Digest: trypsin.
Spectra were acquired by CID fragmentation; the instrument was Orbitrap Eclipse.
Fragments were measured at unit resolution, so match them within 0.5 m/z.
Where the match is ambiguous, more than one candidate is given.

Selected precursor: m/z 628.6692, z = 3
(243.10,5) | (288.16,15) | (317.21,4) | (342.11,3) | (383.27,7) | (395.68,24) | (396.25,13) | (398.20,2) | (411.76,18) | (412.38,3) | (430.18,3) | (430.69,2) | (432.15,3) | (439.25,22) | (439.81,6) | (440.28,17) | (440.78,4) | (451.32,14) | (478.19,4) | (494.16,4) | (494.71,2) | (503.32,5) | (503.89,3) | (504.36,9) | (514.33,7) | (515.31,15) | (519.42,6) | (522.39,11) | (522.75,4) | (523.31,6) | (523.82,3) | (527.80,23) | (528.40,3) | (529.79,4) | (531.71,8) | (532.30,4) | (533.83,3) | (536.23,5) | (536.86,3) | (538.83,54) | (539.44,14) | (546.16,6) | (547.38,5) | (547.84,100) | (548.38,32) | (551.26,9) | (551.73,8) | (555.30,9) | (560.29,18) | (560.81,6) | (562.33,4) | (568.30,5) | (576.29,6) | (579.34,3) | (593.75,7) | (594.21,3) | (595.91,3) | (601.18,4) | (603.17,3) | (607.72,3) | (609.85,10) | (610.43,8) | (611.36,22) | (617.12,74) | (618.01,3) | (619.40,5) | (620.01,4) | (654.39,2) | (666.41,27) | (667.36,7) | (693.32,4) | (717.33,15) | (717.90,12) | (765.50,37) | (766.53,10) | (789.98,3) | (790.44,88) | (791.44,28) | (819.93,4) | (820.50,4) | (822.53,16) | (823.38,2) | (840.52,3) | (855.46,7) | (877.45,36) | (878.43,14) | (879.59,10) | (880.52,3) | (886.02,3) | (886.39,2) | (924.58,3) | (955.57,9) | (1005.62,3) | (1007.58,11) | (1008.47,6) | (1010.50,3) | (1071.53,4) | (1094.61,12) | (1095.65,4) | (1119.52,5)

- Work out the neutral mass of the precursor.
  It comes to 1882.986 Da, via (m/z − 1.00728) × 3.

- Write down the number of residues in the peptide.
  15 residues in total.

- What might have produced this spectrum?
  [+304.2071]-TLFVGGQSPFNDAAR
Conf.: 0.99

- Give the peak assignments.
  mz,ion
317.21,y3 +AAR
432.15,y4 +D
693.32,y6 +FN
790.44,y7 +P
395.68,y7²⁺
877.45,y8 +S
439.25,y8²⁺
503.32,y9²⁺ +Q
531.71,y10²⁺ +G
1119.52,y11 +G
560.29,y11²⁺
609.85,y12²⁺ +V
519.42,b2 +[+304.2071]-TL
666.41,b3 +F
765.50,b4 +V
822.53,b5 +G
411.76,b5²⁺
1007.58,b7 +GQ
504.36,b7²⁺
1094.61,b8 +S
547.84,b8²⁺
551.26,y11-H2O²⁺
538.83,b8-H2O²⁺
717.90,b11-H2O²⁺
667.36,b3 13C
766.53,b4 13C
791.44,y7 13C
823.38,b5 13C
878.43,y8 13C
1008.47,b7 13C
1095.65,b8 13C

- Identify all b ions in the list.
  b2, b3, b4, b5, b7 and b8.

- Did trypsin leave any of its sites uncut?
  None present.

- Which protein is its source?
  Nucleoside ABC transporter, periplasmic nucleoside-binding protein (KY5_1470, A0A291Q4M9), residues 198 to 212.

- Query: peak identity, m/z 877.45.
  m/z 877.45 is y8: the last 8 residues (SPFNDAAR), charge 1+.